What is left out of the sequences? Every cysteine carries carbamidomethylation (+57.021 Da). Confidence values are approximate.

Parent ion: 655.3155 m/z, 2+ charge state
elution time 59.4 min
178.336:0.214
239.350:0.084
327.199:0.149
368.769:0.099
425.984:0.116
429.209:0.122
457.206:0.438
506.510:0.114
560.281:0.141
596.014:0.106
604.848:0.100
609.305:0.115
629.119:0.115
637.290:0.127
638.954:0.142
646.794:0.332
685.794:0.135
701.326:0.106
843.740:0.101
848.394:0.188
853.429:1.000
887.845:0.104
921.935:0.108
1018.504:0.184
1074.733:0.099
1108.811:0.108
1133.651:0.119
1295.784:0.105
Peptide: ENNVPFFGICL 75%; or something else 25%
Labelled peaks: 853.429 [y7], 457.206 [b4], 848.394 [b7], 1018.504 [b9], 429.209 [a4], 609.305 [y5], 701.326 [b6]

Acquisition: The material is from Staphylococcus aureus. Sample details: strain: USA300 JE2; material: cells; medium: tryptic soy agar with 100 mM MgCl2; time: 24 h growth; extract: streptavidin enrichment of probe-labelled proteins. The proteins underwent trypsin digestion. For these measurements the instrument was LTQ Orbitrap and fragmentation was done by CID.